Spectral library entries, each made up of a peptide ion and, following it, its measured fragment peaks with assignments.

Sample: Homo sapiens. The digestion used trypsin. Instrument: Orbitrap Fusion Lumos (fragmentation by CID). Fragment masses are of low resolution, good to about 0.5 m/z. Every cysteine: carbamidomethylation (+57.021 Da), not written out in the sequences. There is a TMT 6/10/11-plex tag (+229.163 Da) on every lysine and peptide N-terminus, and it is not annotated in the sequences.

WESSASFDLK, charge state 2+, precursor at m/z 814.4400
mz: 376.34, int: 14 [y1] / mz: 416.27, int: 9 [b1] / mz: 489.36, int: 79 [y2] / mz: 531.96, int: 6 / mz: 545.30, int: 17 [b2] /
mz: 567.66, int: 7 / mz: 604.47, int: 7 / mz: 611.08, int: 7 / mz: 632.37, int: 9 [b3] / mz: 663.51, int: 7 /
mz: 719.42, int: 9 [b4] / mz: 735.56, int: 7 / mz: 751.54, int: 7 [y4] / mz: 770.06, int: 6 / mz: 778.61, int: 6 /
mz: 779.47, int: 8 / mz: 782.55, int: 11 / mz: 790.47, int: 16 [b5] / mz: 793.27, int: 50 / mz: 796.52, int: 11 /
mz: 798.14, int: 7 / mz: 799.35, int: 12 / mz: 802.42, int: 10 / mz: 805.51, int: 22 [prec-H2O(2+)] / mz: 838.54, int: 13 [y5] /
mz: 909.51, int: 10 [y6] / mz: 996.66, int: 10 [y7] / mz: 1083.60, int: 24 [y8] / mz: 1091.47, int: 7 / mz: 1139.61, int: 100 [b8] /
mz: 1140.69, int: 7 [b8 M+1] / mz: 1147.94, int: 8 / mz: 1212.70, int: 21 [y9] / mz: 1252.63, int: 10 [b9] / mz: 1398.73, int: 15 /
mz: 1469.82, int: 21 / mz: 1470.79, int: 21 / mz: 1471.77, int: 7 / mz: 1472.79, int: 16 / mz: 1473.70, int: 11
Assignment confidence: 0.99

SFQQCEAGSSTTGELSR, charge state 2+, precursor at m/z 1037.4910
mz: 375.24, int: 19 [y3] / mz: 464.26, int: 21 [b2] / mz: 564.39, int: 19 [a3] / mz: 592.31, int: 40 [b3] / mz: 609.32, int: 18 /
mz: 662.43, int: 25 [y6] / mz: 720.41, int: 37 [b4] / mz: 850.44, int: 31 [y8] / mz: 852.56, int: 19 [a5] / mz: 880.42, int: 23 [b5] /
mz: 937.52, int: 24 [y9] / mz: 973.48, int: 47 / mz: 977.42, int: 18 [y10-NH3] / mz: 981.48, int: 22 [a6] / mz: 992.01, int: 35 /
mz: 994.59, int: 93 [y10] / mz: 1006.71, int: 25 / mz: 1009.54, int: 100 [b6] / mz: 1015.46, int: 53 / mz: 1019.69, int: 47 /
mz: 1028.62, int: 59 [prec-H2O(2+)] / mz: 1065.52, int: 88 [y11] / mz: 1080.60, int: 69 [b7] / mz: 1137.55, int: 33 [b8] / mz: 1194.63, int: 32 [y12] /
mz: 1224.61, int: 41 [b9] / mz: 1354.62, int: 87 [y13] / mz: 1412.69, int: 19 [b11] / mz: 1465.71, int: 34 [y14-NH3] / mz: 1482.71, int: 53 [y14] /
mz: 1610.74, int: 35 [y15] / mz: 1699.78, int: 51 [b14] / mz: 1757.84, int: 43 [y16] / mz: 1844.83, int: 26 / mz: 1899.82, int: 25 [b16] /
mz: 1915.86, int: 35 / mz: 1916.92, int: 47 / mz: 1917.88, int: 22 / mz: 1918.85, int: 39 / mz: 1920.00, int: 23
Assignment confidence: 0.99

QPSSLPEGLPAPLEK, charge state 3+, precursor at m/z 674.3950
mz: 284.20, int: 4 / mz: 358.41, int: 40 / mz: 376.29, int: 5 [y1] / mz: 415.28, int: 4 / mz: 442.51, int: 82 [y6(2+)] /
mz: 443.25, int: 4 / mz: 505.28, int: 10 [y2] / mz: 506.25, int: 3 [y2 M+1] / mz: 513.60, int: 34 [b8(2+)] / mz: 527.63, int: 4 [y8(2+)] /
mz: 544.28, int: 10 / mz: 556.16, int: 4 / mz: 570.16, int: 100 [b9(2+)] / mz: 570.93, int: 8 / mz: 601.91, int: 7 /
mz: 618.21, int: 7 / mz: 618.96, int: 12 / mz: 621.49, int: 25 / mz: 640.72, int: 9 [y10(2+)] / mz: 653.61, int: 14 [b11(2+)] /
mz: 654.41, int: 21 / mz: 662.61, int: 3 / mz: 665.94, int: 3 / mz: 715.52, int: 27 [y4] / mz: 716.49, int: 16 [y4 M+1] /
mz: 724.51, int: 5 [b5-H2O] / mz: 742.46, int: 13 [b5] / mz: 743.45, int: 7 [b5 M+1] / mz: 883.59, int: 53 [y6] / mz: 884.66, int: 49 /
mz: 932.98, int: 3 / mz: 934.26, int: 4 / mz: 1025.60, int: 10 [b8] / mz: 1026.60, int: 13 / mz: 1087.61, int: 4 /
mz: 1138.73, int: 21 [b9] / mz: 1139.67, int: 32 / mz: 1140.72, int: 3 / mz: 1306.84, int: 6 [b11] / mz: 1307.78, int: 7
Assignment confidence: 0.99

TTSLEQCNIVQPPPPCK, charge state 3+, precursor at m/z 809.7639
mz: 317.28, int: 3 / mz: 365.87, int: 9 [y4(2+)] / mz: 414.44, int: 11 [y5(2+)] / mz: 462.98, int: 71 [y6(2+)] / mz: 518.12, int: 4 /
mz: 527.08, int: 7 [y7(2+)] / mz: 536.59, int: 4 / mz: 576.59, int: 4 [y8(2+)] / mz: 582.49, int: 5 [b8(2+)] / mz: 615.44, int: 4 /
mz: 625.19, int: 3 / mz: 630.56, int: 3 / mz: 632.39, int: 3 [b4] / mz: 633.35, int: 5 [y3] / mz: 639.13, int: 100 [b9(2+)] /
mz: 680.15, int: 9 / mz: 688.70, int: 60 [b10(2+)] / mz: 730.43, int: 5 [y4] / mz: 743.44, int: 3 / mz: 752.69, int: 8 [b11(2+)] /
mz: 761.47, int: 3 [b5] / mz: 778.50, int: 3 / mz: 786.15, int: 8 / mz: 788.88, int: 3 / mz: 801.21, int: 6 [b12(2+)] /
mz: 827.54, int: 11 [y5] / mz: 828.44, int: 4 [y5 M+1] / mz: 889.64, int: 4 / mz: 924.58, int: 58 [y6] / mz: 925.56, int: 43 [y6 M+1] /
mz: 926.48, int: 4 / mz: 1052.69, int: 5 [y7] / mz: 1053.61, int: 7 / mz: 1152.70, int: 3 / mz: 1276.76, int: 5 [b9] /
mz: 1277.63, int: 6 / mz: 1375.73, int: 5 [b10] / mz: 1376.78, int: 5 [b10 M+1] / mz: 1503.80, int: 14 [b11] / mz: 1504.79, int: 21
Assignment confidence: 0.99